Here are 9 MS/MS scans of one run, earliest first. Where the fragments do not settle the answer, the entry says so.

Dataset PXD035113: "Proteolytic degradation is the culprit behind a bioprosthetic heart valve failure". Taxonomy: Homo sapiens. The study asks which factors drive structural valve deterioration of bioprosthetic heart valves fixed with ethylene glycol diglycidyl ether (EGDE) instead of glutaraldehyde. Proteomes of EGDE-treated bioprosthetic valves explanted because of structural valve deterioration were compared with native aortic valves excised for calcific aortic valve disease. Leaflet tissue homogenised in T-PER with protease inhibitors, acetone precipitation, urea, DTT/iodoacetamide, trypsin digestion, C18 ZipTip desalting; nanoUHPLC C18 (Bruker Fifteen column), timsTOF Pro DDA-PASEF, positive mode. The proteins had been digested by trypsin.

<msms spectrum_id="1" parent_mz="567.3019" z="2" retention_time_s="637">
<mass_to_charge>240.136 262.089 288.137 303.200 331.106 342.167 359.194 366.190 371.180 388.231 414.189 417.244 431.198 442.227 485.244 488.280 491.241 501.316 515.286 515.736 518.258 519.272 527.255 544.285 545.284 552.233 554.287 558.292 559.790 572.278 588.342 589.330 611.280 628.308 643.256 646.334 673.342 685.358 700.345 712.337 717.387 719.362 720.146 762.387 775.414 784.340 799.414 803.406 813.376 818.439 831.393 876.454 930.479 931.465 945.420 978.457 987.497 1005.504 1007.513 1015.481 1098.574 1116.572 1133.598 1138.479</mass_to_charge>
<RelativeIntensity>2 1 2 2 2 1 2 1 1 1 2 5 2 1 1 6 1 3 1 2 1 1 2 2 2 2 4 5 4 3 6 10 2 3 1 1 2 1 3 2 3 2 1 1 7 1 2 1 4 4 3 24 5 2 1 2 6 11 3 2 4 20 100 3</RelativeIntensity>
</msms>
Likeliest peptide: KETWTANVGK, probability 99%
Explained intensity: 65%
Species: Homo sapiens
Explained peaks: 240.14 (b2-H2O), 303.20 (y3), 342.17 (b3-NH3), 359.19 (b3), 417.24 (y4), 485.24 (b9-H2O 2+), 488.28 (y5), 527.26 (b4-H2O), 558.29 (precursor-H2O 2+), 589.33 (y6), 628.31 (b5-H2O), 775.41 (y7), 803.41 (a7), 813.38 (b7-H2O), 831.39 (b7), 876.45 (y8), 930.48 (b8), 987.50 (b9), 1005.50 (y9), 1133.60 (precursor)

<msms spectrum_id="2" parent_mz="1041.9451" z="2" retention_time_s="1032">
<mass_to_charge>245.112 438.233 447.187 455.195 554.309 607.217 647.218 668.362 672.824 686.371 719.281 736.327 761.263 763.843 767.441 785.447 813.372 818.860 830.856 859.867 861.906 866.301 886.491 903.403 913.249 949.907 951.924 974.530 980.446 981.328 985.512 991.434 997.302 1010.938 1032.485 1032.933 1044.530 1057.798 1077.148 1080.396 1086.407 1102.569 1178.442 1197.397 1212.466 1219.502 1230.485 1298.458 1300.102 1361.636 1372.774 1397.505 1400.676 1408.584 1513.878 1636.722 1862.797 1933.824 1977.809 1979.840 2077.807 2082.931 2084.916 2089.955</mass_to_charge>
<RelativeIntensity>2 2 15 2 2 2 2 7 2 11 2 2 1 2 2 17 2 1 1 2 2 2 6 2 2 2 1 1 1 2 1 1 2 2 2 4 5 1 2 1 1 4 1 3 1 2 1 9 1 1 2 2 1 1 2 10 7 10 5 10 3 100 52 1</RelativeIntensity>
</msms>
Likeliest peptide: EVTKEVVTSEDGSDC(+57.02)PEAM, probability 99%
Explained intensity: 33%
Species: Homo sapiens
Explained peaks: 447.19 (y4), 607.22 (y5), 668.36 (b6-H2O), 672.82 (b13-NH3 2+), 686.37 (b6), 767.44 (b7-H2O), 785.45 (b7), 818.86 (b15 2+), 866.30 (y8), 886.49 (b8), 981.33 (y9), 1032.93 (precursor-H2O 2+), 1102.57 (b10), 1197.40 (y11), 1298.46 (y12), 1361.64 (b13), 1397.51 (y13), 1636.72 (b15), 1862.80 (b17), 1933.82 (b18)

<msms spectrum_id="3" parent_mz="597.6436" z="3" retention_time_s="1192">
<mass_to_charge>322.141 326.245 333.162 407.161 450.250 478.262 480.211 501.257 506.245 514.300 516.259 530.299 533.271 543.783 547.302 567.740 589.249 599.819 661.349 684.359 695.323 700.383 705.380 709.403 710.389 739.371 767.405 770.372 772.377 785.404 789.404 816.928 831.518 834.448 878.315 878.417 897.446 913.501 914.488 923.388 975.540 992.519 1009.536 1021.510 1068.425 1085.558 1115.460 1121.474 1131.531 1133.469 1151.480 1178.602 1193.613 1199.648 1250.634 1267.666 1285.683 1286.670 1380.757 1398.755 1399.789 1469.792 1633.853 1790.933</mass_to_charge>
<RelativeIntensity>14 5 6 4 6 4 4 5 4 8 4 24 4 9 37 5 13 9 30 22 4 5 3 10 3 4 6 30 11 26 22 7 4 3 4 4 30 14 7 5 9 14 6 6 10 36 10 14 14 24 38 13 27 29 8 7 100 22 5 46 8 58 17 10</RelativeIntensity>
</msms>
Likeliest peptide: SAYALSLGDKTHPQFR, probability 99%
Explained intensity: 43%
Species: Homo sapiens
Explained peaks: 322.14 (b3), 450.25 (y3), 506.25 (y8-NH3 2+), 547.30 (y4), 599.82 (y10 2+), 684.36 (y5), 767.41 (y6-H2O), 785.40 (y6), 816.93 (y14 2+), 878.42 (b9), 913.50 (y7), 1085.56 (y9), 1267.67 (y11-H2O), 1285.68 (y11), 1380.76 (y12-H2O), 1398.76 (y12), 1469.79 (y13), 1790.93 (precursor)

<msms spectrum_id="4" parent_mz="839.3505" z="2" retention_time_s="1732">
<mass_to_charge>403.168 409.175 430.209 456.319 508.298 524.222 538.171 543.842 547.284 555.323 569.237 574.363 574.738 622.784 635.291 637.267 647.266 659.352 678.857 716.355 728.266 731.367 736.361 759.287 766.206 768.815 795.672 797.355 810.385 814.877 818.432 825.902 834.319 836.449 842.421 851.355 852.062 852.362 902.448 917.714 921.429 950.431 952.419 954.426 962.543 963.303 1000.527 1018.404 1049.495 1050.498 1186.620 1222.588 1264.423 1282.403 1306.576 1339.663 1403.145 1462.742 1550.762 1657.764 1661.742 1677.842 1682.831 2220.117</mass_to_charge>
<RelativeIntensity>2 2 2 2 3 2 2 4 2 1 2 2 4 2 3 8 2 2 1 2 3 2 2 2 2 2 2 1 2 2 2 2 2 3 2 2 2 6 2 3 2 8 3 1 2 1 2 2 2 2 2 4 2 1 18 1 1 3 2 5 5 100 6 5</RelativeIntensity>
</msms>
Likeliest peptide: C(+39.99)LDPC(+57.02)VVSEENMNK, probability 40%
Explained peaks: 635.29 (y5), 728.27 (b6), 834.32 (y7-NH3), 851.36 (y7), 950.43 (y8), 1049.50 (y9), 1050.50 (y9 13C), 1306.58 (y11)

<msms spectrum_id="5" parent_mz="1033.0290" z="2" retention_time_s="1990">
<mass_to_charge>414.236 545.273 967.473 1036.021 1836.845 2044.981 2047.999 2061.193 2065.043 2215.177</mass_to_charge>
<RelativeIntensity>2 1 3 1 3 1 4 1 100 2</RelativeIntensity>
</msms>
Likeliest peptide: KVADALTNAVAHVDDMPNAL, probability 60%
Explained peaks: 414.24 (b4), 545.27 (y5), 967.47 (b19 2+), 2065.04 (precursor)

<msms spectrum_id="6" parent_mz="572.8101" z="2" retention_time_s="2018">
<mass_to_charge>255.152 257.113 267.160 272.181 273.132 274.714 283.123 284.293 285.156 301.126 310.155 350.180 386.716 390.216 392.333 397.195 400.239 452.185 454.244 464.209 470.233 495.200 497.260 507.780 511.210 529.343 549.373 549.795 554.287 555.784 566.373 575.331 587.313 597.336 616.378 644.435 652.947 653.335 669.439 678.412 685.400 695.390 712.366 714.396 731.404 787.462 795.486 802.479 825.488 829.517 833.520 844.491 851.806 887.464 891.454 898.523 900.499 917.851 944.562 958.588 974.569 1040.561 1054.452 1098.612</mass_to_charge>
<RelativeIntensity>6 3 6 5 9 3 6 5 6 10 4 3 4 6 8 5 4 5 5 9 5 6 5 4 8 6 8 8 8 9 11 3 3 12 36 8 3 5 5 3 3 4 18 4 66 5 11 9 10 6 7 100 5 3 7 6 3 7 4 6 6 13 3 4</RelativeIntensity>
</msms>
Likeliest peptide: NWIDSIIQR, probability 95%
Explained intensity: 40%
Species: Homo sapiens
Explained peaks: 273.13 (a2), 283.12 (b2-H2O), 301.13 (b2), 529.34 (y4), 616.38 (y5), 731.40 (y6), 844.49 (y7)

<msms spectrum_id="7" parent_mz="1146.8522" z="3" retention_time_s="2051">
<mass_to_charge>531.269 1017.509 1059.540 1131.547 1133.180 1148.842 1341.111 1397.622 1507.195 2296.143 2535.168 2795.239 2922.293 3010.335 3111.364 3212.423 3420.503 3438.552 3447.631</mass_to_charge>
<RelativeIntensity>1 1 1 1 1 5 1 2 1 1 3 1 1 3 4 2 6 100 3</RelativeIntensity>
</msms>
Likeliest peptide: EVVTSEDGSDC(+57.02)PEAM(+15.99)DLGTLSGIGTLDGFR(+0.98)HR, probability 30%
Explained peaks: 1017.51 (y19 2+), 1059.54 (y9), 1397.62 (y26 2+), 2535.17 (y23), 3010.34 (y28), 3111.36 (y29), 3438.55 (precursor)

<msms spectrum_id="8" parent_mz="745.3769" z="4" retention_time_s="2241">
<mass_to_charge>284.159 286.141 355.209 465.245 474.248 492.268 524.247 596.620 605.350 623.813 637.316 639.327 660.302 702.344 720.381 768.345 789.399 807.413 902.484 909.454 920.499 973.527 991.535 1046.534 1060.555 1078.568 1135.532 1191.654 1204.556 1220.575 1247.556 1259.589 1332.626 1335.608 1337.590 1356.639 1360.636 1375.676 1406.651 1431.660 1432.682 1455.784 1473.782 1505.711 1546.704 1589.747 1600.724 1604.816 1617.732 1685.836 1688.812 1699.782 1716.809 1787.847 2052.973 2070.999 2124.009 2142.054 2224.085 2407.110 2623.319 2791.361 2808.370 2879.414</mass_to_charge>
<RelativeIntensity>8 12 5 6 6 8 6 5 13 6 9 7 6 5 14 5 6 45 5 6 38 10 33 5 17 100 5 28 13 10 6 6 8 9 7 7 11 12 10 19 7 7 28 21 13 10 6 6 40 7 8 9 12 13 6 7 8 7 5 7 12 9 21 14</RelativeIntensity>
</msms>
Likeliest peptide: VADALTNAVAHVDD(-18.01)MPNALSALSDLHAHK, probability 55%; VADALT(-18.01)NAVAHVDDMPNALSALSDLHAHK, probability 15%; VADALTNAVAHVD(-18.01)DMPNALSALSDLHAHK, probability 10%
Species: Homo sapiens
Explained peaks (top candidate): 286.14 (b3), 355.21 (y3), 492.27 (y4), 605.35 (y5), 639.33 (b13 2+), 720.38 (y6), 789.40 (y7-H2O), 807.41 (y7), 902.48 (y8-H2O), 920.50 (y8), 973.53 (y9-H2O), 991.54 (y9), 1046.53 (b11-NH3), 1060.56 (y10-H2O), 1078.57 (y10), 1191.65 (y11), 1356.64 (b14-H2O), 1455.78 (y14-H2O), 1473.78 (y14), 1505.71 (b15), 1604.82 (y15), 1688.81 (a17), 1699.78 (b17-NH3), 1716.81 (b17), 1787.85 (b18), 2052.97 (y19), 2124.01 (y20), 2791.36 (y27-NH3), 2808.37 (y27), 2879.41 (y28)

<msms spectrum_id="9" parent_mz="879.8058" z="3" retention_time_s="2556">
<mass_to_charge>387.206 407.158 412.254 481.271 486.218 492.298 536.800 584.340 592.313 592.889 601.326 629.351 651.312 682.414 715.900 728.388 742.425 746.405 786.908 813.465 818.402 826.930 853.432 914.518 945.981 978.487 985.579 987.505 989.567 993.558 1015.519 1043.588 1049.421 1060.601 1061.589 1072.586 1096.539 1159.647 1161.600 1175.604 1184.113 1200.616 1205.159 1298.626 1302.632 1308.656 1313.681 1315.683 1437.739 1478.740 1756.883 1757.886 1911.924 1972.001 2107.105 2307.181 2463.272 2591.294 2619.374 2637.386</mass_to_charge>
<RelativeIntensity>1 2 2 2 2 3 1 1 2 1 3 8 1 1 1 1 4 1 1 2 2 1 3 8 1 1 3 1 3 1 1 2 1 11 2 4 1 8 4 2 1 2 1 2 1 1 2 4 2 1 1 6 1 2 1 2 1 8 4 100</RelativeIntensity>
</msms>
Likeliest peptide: TLNRPFLFAVYDQSATALHFLGR, probability 99%
Explained intensity: 72%
Species: Homo sapiens
Explained peaks: 407.16 (YDQ internal), 492.30 (y4), 536.80 (y10 2+), 592.31 (y11-NH3 2+), 629.35 (y5), 742.43 (y6), 813.47 (y7), 818.40 (b14-NH3 2+), 826.93 (b14 2+), 853.43 (b15-H2O 2+), 914.52 (y8), 945.98 (y17-H2O 2+), 989.57 (b8), 1043.59 (b9-NH3), 1060.60 (b9), 1072.59 (y10), 1159.65 (b10), 1298.63 (y12-NH3), 1315.68 (y12), 1437.74 (b12), 1478.74 (y13), 2463.27 (b22), 2637.39 (precursor)